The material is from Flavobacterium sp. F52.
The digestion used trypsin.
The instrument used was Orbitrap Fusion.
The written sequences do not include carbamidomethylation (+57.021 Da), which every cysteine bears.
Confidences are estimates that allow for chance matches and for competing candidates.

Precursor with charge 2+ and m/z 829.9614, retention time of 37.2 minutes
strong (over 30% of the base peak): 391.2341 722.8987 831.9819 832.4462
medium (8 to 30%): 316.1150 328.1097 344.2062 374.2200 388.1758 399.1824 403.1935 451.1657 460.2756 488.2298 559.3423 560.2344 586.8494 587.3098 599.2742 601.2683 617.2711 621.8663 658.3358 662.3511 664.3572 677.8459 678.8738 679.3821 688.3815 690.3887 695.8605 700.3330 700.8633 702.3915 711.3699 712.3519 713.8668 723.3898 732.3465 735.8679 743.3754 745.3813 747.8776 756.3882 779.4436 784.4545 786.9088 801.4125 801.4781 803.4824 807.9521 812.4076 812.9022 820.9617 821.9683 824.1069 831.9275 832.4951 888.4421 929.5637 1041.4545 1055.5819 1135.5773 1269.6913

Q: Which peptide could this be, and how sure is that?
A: TLSDAEIKLEVEALK
Chance of being right: 99%

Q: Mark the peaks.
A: 722.8987 (y13^2); 929.5637 (y8); 801.4781 (y7); 679.3821 (y12^2); 779.4436 (y14^2); 688.3815 (y6); 621.8663 (y11^2); 617.2711 (b6); 784.4545 (y7-NH3); 820.9617 (precursor-H2O^2); 599.2742 (b6-H2O); 460.2756 (y4); 712.3519 (b7-H2O); 488.2298 (b5); 316.1150 (internal DAE); 399.1824 (b4-H2O); 559.3423 (y5)

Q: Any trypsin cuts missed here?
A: 1 missed, following K8.

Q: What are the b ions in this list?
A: b5 and b6.

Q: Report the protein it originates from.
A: 2-iminoacetate synthase (thiH, A0AAC9GH67, Flavobacterium anhuiense), residues 104 to 118; the same sequence is also encoded elsewhere (other genes: 1).

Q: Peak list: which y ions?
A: y4, y5, y6, y7, y8, y11, y12, y13 and y14.